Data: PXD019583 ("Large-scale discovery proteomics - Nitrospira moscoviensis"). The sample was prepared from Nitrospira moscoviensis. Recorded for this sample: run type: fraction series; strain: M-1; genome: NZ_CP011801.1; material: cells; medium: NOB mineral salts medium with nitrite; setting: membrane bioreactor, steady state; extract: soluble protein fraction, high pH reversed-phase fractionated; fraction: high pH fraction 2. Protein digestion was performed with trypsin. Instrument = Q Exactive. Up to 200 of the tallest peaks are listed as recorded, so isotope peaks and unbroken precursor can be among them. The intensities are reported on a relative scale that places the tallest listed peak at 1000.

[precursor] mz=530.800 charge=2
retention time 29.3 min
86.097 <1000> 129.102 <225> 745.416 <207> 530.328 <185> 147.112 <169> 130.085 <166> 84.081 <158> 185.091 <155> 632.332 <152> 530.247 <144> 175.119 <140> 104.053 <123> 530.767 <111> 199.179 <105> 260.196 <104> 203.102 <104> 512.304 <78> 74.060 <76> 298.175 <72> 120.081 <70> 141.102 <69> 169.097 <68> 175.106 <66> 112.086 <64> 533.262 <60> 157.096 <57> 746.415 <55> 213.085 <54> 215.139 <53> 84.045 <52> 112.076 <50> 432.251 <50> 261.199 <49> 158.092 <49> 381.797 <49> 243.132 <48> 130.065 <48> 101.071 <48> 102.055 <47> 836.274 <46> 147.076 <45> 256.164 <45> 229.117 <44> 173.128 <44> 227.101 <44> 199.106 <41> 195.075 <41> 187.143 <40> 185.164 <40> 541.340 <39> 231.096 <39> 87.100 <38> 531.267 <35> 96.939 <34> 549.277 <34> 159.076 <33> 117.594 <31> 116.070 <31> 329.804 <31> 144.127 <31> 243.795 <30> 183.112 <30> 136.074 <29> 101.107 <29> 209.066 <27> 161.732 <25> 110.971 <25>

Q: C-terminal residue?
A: Arginine, R.

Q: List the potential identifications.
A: {"TTILVETQR": "99%"}

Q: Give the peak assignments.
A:
ion	m/z
y1	175.119
y4	533.262
y5	632.332
y6	745.416
b2	203.102
y1-17	158.092
b2-18	185.091
b3-18	298.175
a1	74.060
a2	175.106
int. TI-28	187.143
int. ET-18	213.085
int. TI	215.139
int. VE	229.117
int. ET	231.096
Imm-E-18	84.045
Imm-L/I	86.097
Imm-Q	101.071
Imm-E	102.055
Imm-R-17	112.086
Imm-L/I isotope	87.100
y6 isotope	746.415